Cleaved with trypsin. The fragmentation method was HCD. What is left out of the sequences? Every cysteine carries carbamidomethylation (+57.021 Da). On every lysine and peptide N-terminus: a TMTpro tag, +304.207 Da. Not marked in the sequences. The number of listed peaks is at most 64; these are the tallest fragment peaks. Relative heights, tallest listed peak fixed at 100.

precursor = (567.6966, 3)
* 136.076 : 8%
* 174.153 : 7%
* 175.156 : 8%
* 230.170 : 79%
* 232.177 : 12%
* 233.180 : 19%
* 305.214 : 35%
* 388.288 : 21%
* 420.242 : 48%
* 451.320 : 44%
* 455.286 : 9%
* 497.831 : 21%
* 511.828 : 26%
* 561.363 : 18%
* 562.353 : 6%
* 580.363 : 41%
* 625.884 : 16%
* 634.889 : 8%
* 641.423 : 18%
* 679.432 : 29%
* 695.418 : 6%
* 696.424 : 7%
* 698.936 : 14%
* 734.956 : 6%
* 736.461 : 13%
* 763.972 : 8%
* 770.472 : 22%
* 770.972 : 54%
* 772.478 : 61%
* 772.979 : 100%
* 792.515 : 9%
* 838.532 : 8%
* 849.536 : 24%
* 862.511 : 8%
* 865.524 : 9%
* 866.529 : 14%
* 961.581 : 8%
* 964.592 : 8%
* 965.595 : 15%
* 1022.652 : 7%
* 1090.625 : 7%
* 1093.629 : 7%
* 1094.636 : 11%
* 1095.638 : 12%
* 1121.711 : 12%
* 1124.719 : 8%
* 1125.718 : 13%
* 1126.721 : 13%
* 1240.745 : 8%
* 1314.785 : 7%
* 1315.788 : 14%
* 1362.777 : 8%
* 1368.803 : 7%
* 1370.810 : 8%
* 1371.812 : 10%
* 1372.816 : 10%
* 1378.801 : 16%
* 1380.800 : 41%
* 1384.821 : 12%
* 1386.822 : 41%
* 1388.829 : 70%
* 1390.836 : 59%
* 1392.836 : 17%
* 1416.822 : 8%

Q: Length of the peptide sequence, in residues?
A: A total of 7 residues.

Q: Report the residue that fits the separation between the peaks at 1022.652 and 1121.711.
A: Between the peaks lies a gap of 99.059, matching valine (V), for which the residue mass is 99.068.

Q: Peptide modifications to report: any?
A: No modification to report.

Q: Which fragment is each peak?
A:
y1 +K 451.320
y2 +E 580.363
y3 +V 679.432
y4 +L 792.515
y5 +G 849.536
y6^2 +K 641.423
b1 +D 420.242
b3^2 +KG 455.286
b4 +L 1022.652
b4^2 511.828
b5 +V 1121.711
b5^2 561.363
b6^2 +E 625.884
y2-H2O 562.353
intact tag 305.214

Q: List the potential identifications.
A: DKGLVEK
Match probability: 99%

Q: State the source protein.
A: Trifunctional enzyme subunit alpha, mitochondrial (HADHA, P40939, Homo sapiens), residues 261 to 267.

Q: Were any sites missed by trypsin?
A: missed=1; after K2.

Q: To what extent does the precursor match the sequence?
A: The error is +1.5 ppm relative to the theoretical m/z of 567.6957.